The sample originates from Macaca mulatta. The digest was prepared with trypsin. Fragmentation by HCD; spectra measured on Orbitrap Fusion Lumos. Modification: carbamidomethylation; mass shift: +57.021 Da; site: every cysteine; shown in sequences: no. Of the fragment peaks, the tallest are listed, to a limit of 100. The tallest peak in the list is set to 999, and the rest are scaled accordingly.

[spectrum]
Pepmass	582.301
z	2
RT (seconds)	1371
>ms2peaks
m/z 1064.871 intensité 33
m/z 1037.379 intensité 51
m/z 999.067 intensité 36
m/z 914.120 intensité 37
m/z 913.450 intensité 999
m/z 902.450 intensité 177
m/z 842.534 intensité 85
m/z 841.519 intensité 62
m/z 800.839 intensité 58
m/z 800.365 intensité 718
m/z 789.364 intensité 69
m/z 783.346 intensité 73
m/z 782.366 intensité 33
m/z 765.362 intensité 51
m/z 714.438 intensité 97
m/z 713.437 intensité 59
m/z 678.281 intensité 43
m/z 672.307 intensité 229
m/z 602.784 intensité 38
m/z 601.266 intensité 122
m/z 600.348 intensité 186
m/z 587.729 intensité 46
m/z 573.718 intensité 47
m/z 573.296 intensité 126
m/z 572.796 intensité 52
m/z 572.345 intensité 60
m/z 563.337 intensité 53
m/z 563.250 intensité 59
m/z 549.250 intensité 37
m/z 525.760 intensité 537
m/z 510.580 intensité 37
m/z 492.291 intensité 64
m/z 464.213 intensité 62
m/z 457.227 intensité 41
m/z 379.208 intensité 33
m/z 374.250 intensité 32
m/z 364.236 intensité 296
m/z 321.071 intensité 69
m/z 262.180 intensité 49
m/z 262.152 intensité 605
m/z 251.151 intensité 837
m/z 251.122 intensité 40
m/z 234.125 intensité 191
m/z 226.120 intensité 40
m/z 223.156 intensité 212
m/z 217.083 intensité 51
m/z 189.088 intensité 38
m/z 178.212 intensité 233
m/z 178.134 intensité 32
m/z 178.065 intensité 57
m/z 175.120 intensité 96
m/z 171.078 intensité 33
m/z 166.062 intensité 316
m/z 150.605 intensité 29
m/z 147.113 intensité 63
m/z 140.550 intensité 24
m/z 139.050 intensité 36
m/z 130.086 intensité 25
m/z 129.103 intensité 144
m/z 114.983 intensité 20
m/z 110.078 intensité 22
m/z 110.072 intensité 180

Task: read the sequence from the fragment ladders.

For the precursor at m/z 582.301 in charge state 2+, the neutral mass is 1162.587 Da.

y ions: C-terminus first, starting mass water plus a proton (19.018):
y1 175.120: +156.102 = R
y2 262.152: +87.032 = S
y4 464.213: +202.061 = tentatively A + M, or D + S, order unknown
y5 601.266: +137.053 = H
y6 672.307: +71.041 = A
y7 800.365: +128.058 = Q
y8 913.450: +113.085 = L/I
From the end of the y ladder to the whole peptide (MH+): 250.14 = tentatively H + L/I, order unknown

b ladder (N-terminus first), start = proton (1.007):
b2 251.151: +250.144 = tentatively H + L/I, order unknown
b3 364.236: +113.085 = L/I
b4 492.291: +128.055 = Q
b5 563.337: +71.046 = A
b? 902.450: +339.113 = an open gap
Subtract the last b ion from the whole peptide (MH+, less water): 243.13 = tentatively D + K, or R + S, order unknown

Partial sequence: [gap 250.144]LQAH[gap 202.061]SR. Mass does not tell L from I, so L stands for either.

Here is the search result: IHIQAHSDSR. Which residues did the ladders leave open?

IH accounts for the 250.144 gap (calc. 250.143).
SD accounts for the 202.061 gap (calc. 202.059).
Whole peptide: calculated 1162.584 Da, measured 1162.587.

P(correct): 99%
Explained peaks: 913.450 y8 | 251.151 b2 | 800.365 y7 | 262.152 y2 | 525.760 y9++ | 364.236 b3 | 672.307 y6 | 223.156 a2 | 110.072 imm H | 902.450 b8 | 573.296 prec-H2O++ | 601.266 y5 | 175.120 y1 | 783.346 y7-NH3 | 492.291 b4 | 464.213 y4 | 563.337 b5 | 457.227 y8++ | 782.366 y7-H2O | 379.208 int. HIQ